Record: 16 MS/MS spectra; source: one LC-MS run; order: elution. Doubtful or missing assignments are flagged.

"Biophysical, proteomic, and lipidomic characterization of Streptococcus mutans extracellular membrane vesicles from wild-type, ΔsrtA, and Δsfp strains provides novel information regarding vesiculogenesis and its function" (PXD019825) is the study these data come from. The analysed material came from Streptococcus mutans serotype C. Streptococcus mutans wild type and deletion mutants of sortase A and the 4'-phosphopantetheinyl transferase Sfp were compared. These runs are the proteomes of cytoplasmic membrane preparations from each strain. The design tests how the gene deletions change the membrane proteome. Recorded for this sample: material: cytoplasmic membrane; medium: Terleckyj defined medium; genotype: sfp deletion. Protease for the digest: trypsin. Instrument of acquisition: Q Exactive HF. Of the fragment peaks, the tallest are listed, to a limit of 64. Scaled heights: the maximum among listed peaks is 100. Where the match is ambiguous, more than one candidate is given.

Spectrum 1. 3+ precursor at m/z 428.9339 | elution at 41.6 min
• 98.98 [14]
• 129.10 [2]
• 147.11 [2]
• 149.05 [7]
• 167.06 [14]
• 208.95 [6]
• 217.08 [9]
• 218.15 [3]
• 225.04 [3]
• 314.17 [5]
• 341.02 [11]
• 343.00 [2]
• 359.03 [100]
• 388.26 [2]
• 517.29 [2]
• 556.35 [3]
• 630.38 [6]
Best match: VKTNLVIEAVAK
Probability correct: 90%
What each peak is: y1-H2O 129.10, y1 147.11, y2 218.15, y4 388.26, b5 556.35, y6 630.38

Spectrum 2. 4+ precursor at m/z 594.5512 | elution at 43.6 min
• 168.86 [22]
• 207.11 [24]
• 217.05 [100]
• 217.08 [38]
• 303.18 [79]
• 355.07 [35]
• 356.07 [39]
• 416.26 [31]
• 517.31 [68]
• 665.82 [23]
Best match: YADKTKEELHDINETATIAGR
Probability correct: 60%
What each peak is: a2 207.11, y3 303.18, y4 416.26, y5 517.31, b11^2+ 665.82

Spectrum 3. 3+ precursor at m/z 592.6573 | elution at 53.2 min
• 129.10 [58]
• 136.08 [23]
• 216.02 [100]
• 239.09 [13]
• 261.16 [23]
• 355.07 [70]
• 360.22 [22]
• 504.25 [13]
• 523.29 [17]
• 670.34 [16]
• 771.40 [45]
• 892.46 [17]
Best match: KYTKEEILTFYVNK
Probability correct: 90%
What each peak is: y1-H2O 129.10, imm Y 136.08, y2 261.16, y3 360.22, y4 523.29, y5 670.34, y6 771.40, b7 892.46

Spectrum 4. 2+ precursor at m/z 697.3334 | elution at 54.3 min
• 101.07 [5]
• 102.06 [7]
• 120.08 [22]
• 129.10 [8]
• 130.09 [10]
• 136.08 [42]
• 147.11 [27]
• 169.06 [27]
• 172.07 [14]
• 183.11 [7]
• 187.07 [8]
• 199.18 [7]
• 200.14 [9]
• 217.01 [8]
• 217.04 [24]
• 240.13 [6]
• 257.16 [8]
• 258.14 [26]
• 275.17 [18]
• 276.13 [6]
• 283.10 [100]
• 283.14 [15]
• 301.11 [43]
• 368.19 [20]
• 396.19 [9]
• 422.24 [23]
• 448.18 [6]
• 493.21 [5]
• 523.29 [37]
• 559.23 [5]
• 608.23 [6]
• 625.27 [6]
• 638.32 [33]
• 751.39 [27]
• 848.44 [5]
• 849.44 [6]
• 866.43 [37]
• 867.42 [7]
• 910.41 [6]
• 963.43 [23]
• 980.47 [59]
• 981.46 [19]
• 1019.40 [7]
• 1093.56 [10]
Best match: EGNLNDLDTFQK
Probability correct: 99%
What each peak is: imm Q 101.07, a1 102.06, imm F 120.08, y1-H2O 129.10, y1-NH3 130.09, y1 147.11, b2-H2O 169.06, internal GN 172.07, b2 187.07, y2-H2O 257.16, y2-NH3 258.14, y2 275.17, b3-H2O 283.10, b3 301.11, b4-H2O 396.19, y3 422.24, y4 523.29, b6-H2O 625.27, y5 638.32, y6 751.39, y7 866.43, y8-NH3 963.43, y8 980.47, y9 1093.56

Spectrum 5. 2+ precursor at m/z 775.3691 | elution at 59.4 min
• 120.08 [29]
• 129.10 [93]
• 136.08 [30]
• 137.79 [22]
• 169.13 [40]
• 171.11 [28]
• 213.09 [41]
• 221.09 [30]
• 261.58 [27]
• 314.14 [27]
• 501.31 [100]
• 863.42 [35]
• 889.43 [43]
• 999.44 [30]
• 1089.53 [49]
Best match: TPDFSINC(+57.02)NPGLSK
Probability correct: 90%
What each peak is: imm F 120.08, y1-H2O 129.10, a2 171.11, internal PD 213.09, b3 314.14, y5 501.31, y8 889.43, y10 1089.53

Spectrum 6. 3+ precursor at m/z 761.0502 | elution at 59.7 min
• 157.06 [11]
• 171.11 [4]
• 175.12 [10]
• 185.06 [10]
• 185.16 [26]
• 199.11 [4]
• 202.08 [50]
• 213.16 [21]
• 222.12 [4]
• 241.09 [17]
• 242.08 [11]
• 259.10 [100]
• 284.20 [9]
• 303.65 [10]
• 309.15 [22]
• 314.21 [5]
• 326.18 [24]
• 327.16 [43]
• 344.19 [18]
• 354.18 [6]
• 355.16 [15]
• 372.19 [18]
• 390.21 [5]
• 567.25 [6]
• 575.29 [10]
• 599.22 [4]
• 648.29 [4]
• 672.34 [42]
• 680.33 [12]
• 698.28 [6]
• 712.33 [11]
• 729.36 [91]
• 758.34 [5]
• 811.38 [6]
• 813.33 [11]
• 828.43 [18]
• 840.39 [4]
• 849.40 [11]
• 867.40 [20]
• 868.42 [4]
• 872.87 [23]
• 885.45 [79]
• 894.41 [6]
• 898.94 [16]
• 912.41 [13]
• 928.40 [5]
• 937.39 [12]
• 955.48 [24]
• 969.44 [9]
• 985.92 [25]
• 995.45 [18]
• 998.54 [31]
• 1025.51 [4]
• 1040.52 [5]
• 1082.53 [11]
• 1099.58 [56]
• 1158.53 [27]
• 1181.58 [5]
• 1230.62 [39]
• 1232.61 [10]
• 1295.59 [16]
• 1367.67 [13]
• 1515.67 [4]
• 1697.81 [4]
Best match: SNGIIVTNDHMTLGVGPGQTNR
Probability correct: 99%
What each peak is: internal GI 171.11, y1 175.12, b2-NH3 185.06, b2 202.08, b3-H2O 241.09, b3-NH3 242.08, b3 259.10, internal GII 284.20, a4 344.19, b4-H2O 354.18, b4-NH3 355.16, b4 372.19, y3 390.21, y5 575.29, y6 672.34, y7-NH3 712.33, y7 729.36, y8 828.43, y16^2+ 849.40, y9-NH3 868.42, y9 885.45, y17^2+ 898.94, y18^2+ 955.48, y10 998.54, y20^2+ 1040.52, y11 1099.58, y12 1230.62, y13 1367.67, y16 1697.81
Probable co-eluting peptide: VLTPEGGDGYHYQSYQQWR (3+, m/z 762.02): b2 213.16, b3 314.21, y6 867.40, y8 1158.53, y9 1295.59, y11 1515.67

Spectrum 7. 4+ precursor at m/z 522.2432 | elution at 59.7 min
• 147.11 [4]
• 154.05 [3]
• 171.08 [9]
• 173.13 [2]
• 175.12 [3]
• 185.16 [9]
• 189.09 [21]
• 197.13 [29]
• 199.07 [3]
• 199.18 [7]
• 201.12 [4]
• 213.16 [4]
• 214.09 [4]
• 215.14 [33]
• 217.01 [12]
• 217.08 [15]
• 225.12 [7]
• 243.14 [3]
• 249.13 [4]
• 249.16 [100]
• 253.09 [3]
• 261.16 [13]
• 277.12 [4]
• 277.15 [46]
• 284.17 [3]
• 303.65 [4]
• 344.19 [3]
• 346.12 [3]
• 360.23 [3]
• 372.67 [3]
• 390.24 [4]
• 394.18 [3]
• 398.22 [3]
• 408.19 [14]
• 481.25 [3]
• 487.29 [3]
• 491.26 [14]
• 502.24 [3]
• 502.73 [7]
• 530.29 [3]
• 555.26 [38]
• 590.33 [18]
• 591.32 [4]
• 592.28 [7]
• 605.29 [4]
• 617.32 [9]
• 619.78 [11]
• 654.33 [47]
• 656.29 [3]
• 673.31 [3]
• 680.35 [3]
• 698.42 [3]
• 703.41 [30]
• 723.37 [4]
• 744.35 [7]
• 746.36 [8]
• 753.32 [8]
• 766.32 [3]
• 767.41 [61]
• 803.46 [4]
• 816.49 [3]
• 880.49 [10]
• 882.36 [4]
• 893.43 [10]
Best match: ELSEEFIHDELAQM(+15.99)NHK
Probability correct: 90%
What each peak is: y1 147.11, a2 215.14, b2-H2O 225.12, b2 243.14, y2 284.17, y6^2+ 372.67, y3 398.22, y10^2+ 619.78, y5-NH3 656.29, y5 673.31, y6-CH4SO 680.35, y6 744.35
Probable co-eluting peptide: YLIVFM(+15.99)NK (2+, m/z 522.28): y2 261.16, b2 277.15, b3 390.24, y4 555.26, y5 654.33, y6 767.41

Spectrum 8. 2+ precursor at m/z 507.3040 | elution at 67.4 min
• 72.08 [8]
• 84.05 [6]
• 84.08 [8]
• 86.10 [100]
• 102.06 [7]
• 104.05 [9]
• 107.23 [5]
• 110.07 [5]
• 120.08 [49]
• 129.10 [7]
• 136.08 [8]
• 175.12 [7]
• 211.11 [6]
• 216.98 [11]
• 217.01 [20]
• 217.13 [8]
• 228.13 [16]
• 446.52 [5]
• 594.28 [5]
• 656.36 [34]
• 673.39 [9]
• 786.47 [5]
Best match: INLGLDIAGK
Probability correct: 60%
What each peak is: imm K-NH3 84.08, imm L/I 86.10, y1-H2O 129.10, b2-NH3 211.11, b2 228.13, y7-NH3 656.36, y7 673.39, y8 786.47

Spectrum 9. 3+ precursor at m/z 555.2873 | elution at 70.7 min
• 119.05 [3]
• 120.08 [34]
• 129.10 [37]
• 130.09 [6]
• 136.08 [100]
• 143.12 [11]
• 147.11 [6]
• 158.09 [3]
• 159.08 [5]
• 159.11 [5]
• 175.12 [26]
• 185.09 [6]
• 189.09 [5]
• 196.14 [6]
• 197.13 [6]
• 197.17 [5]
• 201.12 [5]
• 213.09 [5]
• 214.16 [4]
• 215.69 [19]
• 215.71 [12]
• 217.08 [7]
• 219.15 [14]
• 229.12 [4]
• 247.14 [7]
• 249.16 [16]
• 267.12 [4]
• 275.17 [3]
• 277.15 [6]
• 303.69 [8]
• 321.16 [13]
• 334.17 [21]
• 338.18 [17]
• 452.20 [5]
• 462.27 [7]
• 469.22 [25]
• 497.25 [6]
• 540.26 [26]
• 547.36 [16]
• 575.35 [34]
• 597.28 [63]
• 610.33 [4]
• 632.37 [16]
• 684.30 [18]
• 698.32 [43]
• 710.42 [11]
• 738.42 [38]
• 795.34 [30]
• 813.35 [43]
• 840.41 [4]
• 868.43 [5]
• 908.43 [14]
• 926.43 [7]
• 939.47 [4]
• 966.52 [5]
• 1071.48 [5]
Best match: KLGYIYLDTGAMYR
Probability correct: 99%
What each peak is: imm Y 136.08, y1-NH3 158.09, internal TG 159.08, y1 175.12, internal DT-CO 189.09, internal LD-CO 201.12, internal DT 217.08, internal LD 229.12, internal YI-CO 249.16, internal YI 277.15, y2-NH3 321.16, internal LGY 334.17, y2 338.18, y3-NH3 452.20, b4 462.27, y3 469.22, y4 540.26, a5 547.36, b5 575.35, y5 597.28, y6 698.32, a6 710.42, b6 738.42, y7-H2O 795.34, y7 813.35, y8-H2O 908.43, y8 926.43, b8 966.52, y9-H2O 1071.48

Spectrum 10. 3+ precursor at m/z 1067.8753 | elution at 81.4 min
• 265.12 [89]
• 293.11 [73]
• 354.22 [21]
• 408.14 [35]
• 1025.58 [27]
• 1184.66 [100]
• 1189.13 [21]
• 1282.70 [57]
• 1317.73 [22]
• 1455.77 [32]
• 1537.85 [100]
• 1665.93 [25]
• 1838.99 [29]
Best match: YEDC(+57.02)ADADLVVITAGAPQKPGETRLDLVGK
Probability correct: 60%
What each peak is: a2 265.12, b2 293.11, internal PQK 354.22, b3 408.14, y20^2+ 1025.58, y11 1184.66, y26^2+ 1317.73, y14 1537.85, y16 1665.93

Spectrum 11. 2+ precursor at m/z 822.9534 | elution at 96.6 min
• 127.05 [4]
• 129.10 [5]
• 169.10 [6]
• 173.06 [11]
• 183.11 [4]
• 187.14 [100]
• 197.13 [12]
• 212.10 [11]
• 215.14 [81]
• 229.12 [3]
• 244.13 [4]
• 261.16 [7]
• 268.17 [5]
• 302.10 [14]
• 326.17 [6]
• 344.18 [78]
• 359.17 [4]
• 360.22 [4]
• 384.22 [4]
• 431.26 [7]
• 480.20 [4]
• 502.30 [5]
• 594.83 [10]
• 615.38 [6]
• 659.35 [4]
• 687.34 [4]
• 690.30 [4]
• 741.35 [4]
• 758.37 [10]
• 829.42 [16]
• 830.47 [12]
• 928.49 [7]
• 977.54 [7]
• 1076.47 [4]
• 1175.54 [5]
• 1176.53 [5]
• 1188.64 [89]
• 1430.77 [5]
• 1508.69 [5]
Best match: TIEIPNFSQLAAVNK
Probability correct: 99%
What each peak is: y1-H2O 129.10, a2 187.14, b2-H2O 197.13, internal PN 212.10, b2 215.14, y2-NH3 244.13, y2 261.16, b3-H2O 326.17, b3 344.18, internal PNF 359.17, y3 360.22, internal QLAA 384.22, y4 431.26, y5 502.30, y11^2+ 594.83, y6 615.38, internal PNFSQL 687.34, y8 830.47, y9 977.54, y11 1188.64, y13 1430.77

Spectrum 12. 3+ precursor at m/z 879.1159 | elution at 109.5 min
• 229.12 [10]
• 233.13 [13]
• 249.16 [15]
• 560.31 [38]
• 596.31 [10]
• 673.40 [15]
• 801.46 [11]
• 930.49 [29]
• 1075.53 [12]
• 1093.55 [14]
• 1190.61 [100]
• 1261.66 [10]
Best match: LYENGINTLGIADAPYEQLSQGLR
Probability correct: 90%
What each peak is: a2 249.16, y5 560.31, y6 673.40, y7 801.46, y8 930.49, b10 1075.53, y9 1093.55, y10 1190.61, y11 1261.66

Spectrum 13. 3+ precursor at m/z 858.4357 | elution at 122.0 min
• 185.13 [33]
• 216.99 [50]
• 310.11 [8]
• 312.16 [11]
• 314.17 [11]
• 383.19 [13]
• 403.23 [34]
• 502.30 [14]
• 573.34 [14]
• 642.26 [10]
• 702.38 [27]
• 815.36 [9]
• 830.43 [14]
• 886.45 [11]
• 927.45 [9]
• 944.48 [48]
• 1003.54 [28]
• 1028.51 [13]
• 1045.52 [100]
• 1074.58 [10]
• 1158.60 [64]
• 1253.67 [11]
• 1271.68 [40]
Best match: IAESEPGMWTSILLTNQEAVLDR
Probability correct: 99%
What each peak is: b2 185.13, b3 314.17, b4-H2O 383.19, y3 403.23, y4 502.30, y5 573.34, y6 702.38, b8 815.36, y7 830.43, y8-NH3 927.45, y8 944.48, y9-NH3 1028.51, y9 1045.52, y10 1158.60, y11-H2O 1253.67, y11 1271.68

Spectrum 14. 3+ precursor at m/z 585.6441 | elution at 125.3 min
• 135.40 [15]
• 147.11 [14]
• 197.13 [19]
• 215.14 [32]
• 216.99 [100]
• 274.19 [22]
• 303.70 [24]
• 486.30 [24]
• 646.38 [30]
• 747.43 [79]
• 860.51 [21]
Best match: EIDTFAFALTGLVTEK
Probability correct: 90%
What each peak is: y1 147.11, a2 215.14, y6 646.38, y7 747.43, y8 860.51

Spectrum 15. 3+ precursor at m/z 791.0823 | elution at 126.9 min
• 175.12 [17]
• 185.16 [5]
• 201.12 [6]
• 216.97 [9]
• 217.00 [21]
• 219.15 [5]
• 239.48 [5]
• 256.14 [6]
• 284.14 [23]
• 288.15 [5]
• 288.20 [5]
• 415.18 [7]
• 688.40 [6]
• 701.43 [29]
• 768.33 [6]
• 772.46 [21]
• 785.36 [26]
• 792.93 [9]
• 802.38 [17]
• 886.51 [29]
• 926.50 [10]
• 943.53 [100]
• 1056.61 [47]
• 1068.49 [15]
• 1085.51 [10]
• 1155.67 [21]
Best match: FANQNNLPWMVLGNASNLIVR
Probability correct: 90%
What each peak is: y1 175.12, internal PW-CO 256.14, internal PW 284.14, internal PWM 415.18, y6 701.43, y7 772.46, b7-NH3 785.36, b7 802.38, y8 886.51, y9-NH3 926.50, y9 943.53, y10 1056.61, b9-NH3 1068.49, b9 1085.51, y11 1155.67

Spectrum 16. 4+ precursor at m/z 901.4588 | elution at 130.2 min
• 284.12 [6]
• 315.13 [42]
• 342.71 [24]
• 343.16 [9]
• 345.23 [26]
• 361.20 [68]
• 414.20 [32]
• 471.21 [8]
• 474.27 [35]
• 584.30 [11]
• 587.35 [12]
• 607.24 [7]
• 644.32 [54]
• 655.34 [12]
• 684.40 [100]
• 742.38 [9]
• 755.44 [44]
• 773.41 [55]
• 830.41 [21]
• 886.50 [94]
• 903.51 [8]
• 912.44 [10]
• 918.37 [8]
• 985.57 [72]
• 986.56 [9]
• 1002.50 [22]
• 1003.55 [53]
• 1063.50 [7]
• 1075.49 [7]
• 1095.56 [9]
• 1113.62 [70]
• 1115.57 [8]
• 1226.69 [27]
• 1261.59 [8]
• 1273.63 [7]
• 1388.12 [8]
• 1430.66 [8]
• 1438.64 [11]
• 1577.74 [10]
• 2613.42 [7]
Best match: ENIGMVFQHFNLFPHM(+15.99)TVLDNVTFAPIELGR
Probability correct: 80%
Other contenders: ENIGM(+15.99)VFQHFNLFPHMTVLDNVTFAPIELGR (confidence 10%)
Too few site-determining ions to place the modification firmly.
What each peak is under the best match: y6^2+ 342.71, internal LDN 343.16, y3 345.23, b4 414.20, y4 474.27, y5 587.35, b6 644.32, y6 684.40, y7 755.44, y9 1003.55, b13 1577.74